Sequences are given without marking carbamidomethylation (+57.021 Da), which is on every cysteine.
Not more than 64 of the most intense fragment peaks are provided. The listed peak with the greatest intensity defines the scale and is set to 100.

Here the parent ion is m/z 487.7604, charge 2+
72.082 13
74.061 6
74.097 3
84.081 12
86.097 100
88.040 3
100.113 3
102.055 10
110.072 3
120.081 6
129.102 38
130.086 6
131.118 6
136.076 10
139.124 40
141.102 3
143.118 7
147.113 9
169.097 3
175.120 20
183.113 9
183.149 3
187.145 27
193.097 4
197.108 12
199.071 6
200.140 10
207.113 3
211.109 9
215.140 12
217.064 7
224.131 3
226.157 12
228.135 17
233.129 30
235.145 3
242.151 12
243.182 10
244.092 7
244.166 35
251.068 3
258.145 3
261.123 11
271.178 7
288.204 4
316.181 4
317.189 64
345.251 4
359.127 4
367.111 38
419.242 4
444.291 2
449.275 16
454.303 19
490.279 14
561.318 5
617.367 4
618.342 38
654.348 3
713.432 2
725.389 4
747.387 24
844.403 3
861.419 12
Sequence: INEGAAMIR
Conf.: very high, 99%
Not ruled out: none found
Monoisotopic mass: 973.5015 Da
Matched intensity: 34%
Cleavages seen: 8 of 8
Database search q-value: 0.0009
Explained peaks:
86.097  imm L/I
618.342  y6
747.387  y7
175.120  y1
228.135  b2
490.279  y4
861.419  y8
200.140  a2
102.055  imm E
211.109  b2-NH3
271.178  y2-NH3
561.318  y5
419.242  y3
288.204  y2
844.403  y8-NH3

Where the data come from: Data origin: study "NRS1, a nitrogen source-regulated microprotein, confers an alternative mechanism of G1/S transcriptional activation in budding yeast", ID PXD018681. Sample: Saccharomyces cerevisiae. Sample details: strain: S288C (BY4741); material: cells; extract: anti-MYC immunoprecipitate. For digestion, trypsin was used. What were the spectra measured on? Q Exactive HF.